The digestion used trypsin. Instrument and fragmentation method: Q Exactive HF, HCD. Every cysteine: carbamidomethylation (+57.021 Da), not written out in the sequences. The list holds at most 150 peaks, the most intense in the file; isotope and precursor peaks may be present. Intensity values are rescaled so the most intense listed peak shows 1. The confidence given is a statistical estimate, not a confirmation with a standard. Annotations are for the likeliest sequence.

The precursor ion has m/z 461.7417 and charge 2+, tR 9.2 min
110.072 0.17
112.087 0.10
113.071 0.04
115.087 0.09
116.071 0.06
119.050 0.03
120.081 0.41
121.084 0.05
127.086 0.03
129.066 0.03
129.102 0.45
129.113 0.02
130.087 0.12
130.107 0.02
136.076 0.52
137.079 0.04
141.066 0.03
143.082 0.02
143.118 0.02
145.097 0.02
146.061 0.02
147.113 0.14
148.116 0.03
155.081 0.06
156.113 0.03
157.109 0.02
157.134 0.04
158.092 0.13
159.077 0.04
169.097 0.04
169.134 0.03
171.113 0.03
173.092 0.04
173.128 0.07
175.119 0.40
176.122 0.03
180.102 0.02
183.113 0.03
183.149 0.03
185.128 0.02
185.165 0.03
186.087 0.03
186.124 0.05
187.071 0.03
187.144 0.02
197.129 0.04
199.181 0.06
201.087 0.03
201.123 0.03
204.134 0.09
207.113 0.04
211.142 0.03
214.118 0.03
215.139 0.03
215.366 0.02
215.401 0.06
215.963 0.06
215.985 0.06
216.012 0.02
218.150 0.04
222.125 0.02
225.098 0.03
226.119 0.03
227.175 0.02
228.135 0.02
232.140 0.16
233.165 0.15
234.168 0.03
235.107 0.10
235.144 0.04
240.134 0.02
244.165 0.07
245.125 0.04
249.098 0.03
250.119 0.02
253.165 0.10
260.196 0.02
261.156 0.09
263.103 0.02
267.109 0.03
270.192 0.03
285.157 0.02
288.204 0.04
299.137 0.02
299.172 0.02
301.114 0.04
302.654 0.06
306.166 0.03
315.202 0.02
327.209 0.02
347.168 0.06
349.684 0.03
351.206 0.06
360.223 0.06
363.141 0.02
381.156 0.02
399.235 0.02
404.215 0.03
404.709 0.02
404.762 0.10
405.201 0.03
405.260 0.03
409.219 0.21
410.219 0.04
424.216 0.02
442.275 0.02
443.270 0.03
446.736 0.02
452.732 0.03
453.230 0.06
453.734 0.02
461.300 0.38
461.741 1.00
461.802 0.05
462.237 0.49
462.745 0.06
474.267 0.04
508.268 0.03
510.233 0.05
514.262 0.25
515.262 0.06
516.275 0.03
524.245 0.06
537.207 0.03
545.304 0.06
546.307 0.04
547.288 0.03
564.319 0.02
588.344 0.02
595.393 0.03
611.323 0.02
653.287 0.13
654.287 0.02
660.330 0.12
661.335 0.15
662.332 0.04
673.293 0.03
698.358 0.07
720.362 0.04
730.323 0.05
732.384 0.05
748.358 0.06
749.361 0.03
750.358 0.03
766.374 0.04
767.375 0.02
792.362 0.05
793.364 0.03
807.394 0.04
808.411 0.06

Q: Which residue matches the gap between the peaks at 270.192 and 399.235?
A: The distance between the peaks is 129.043, which fits the residue mass of glutamate (E), 129.043.

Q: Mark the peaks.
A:
precursor²⁺	461.741
immonium F	120.081
y1	175.119
b4	514.262
y3	409.219
b5	661.335
y5	653.287
y1-NH3	158.092
b2-NH3	253.165
immonium R-NH3	112.087
b6	748.358
b4 iso1	515.262
precursor-NH3²⁺	453.230
y4	524.245
immonium F iso1	121.084
y6-NH3	792.362
a6	720.362
y2-NH3	245.125
y3 iso1	410.219
y6-NH3 iso1	793.364
y1 iso1	176.122
b2	270.192
y6²⁺	405.201
b6 iso1	749.361
precursor-H2O²⁺	452.732
y5 iso1	654.287
y1-H2O	157.109
immonium R	129.113
b3	399.235
precursor-NH3²⁺ iso1	453.734

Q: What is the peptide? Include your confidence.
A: IREDFSR 99%